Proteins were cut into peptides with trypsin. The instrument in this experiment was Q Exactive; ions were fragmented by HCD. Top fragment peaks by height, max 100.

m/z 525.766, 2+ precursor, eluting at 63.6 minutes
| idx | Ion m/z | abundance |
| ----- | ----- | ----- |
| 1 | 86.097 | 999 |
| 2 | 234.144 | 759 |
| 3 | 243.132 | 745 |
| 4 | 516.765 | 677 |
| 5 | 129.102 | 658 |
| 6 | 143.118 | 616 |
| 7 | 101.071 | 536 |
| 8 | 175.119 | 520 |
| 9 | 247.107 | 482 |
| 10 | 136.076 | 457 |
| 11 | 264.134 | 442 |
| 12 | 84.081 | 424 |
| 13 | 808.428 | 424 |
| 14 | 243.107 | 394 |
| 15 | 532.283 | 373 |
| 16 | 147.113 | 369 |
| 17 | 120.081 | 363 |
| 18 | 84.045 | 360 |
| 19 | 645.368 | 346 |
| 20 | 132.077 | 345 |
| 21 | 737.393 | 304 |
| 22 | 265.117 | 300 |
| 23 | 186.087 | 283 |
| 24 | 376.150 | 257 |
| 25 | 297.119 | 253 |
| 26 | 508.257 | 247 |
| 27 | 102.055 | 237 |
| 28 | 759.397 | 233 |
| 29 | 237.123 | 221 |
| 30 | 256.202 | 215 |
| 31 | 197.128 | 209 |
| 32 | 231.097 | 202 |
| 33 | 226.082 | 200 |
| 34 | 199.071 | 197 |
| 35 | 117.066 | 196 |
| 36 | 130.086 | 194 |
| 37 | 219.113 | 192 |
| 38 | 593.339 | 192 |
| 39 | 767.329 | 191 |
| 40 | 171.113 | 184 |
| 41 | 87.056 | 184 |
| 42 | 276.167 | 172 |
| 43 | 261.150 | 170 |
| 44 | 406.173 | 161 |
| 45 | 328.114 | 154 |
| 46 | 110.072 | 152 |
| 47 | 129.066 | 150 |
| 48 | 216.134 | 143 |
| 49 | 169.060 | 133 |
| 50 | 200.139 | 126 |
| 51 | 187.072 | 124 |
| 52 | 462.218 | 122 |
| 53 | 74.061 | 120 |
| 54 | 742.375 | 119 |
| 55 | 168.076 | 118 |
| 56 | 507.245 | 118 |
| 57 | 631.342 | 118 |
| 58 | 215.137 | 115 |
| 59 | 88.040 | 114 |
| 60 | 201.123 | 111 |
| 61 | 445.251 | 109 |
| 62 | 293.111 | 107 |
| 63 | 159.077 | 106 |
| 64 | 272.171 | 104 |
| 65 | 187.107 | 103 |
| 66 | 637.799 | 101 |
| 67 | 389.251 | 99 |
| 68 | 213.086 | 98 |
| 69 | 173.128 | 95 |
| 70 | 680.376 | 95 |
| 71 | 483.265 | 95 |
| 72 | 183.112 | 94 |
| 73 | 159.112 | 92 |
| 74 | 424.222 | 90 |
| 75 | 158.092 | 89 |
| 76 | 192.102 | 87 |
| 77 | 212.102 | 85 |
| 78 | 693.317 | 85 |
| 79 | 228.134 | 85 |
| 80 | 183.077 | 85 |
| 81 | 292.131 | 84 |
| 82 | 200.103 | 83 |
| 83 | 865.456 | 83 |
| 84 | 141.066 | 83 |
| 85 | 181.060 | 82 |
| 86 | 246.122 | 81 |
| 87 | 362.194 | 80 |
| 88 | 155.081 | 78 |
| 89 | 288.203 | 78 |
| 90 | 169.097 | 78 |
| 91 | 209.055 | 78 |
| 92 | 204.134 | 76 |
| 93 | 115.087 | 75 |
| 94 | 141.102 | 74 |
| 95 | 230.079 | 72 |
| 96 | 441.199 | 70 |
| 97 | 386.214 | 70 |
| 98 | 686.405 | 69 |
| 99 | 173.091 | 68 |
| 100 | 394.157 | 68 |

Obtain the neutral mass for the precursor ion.
Multiplying (m/z − 1.00728) by 2 gives a neutral mass of 1049.517 Da.

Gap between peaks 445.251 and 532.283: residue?
The observed gap, 87.032, agrees with the residue mass of serine (S), 87.032.

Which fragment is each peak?
175.119 is y1 +R | 445.251 is y4 +AAQ | 532.283 is y5 +S | 645.368 is y6 +L | 808.428 is y7 +Y | 243.107 is b2 +NQ | 406.173 is b3 +Y | 158.092 is y1-NH3 | 226.082 is b2-NH3 | 87.056 is a1 | 516.765 is precursor-H2O^2+ | 84.045 is Imm-Q-NH3 | 86.097 is Imm-L/I | 101.071 is Imm-Q | 136.076 is Imm-Y

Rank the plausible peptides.
NQYLSAAQR
Assignment confidence: strong

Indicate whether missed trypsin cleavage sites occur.
None were missed.

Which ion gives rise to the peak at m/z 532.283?
m/z 532.283 is assigned as y5, that is, the last 5 residues (SAAQR), charge 1+.

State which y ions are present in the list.
y1, y4, y5, y6 and y7.

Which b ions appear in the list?
b2 and b3.